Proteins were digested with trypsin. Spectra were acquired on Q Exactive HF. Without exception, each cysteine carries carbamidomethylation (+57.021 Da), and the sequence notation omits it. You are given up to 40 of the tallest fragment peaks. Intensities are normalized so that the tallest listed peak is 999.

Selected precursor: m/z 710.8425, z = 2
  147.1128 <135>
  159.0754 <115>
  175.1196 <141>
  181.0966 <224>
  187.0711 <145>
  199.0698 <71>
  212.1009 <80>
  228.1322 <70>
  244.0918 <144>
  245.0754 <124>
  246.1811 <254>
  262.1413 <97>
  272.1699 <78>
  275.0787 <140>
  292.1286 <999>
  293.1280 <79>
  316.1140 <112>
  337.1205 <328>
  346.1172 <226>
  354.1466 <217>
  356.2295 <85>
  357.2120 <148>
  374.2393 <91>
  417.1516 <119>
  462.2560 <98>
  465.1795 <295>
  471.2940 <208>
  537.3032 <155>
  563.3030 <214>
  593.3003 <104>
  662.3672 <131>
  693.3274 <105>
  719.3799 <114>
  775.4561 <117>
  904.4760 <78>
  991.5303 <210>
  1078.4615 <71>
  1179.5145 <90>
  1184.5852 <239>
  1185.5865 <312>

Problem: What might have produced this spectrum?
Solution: GEDQSELVTTVDK, probability 99%

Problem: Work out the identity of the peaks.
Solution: 563.3030 y5; 991.5303 y9; 187.0711 b2; 147.1128 y1; 662.3672 y6; 775.4561 y7; 159.0754 a2; 462.2560 y4; 262.1413 y2

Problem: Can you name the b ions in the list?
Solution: b2.

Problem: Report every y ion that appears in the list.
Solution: y1, y2, y4, y5, y6, y7 and y9.

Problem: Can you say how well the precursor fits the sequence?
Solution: theoretical_mz=710.8437; error=-1.7 ppm.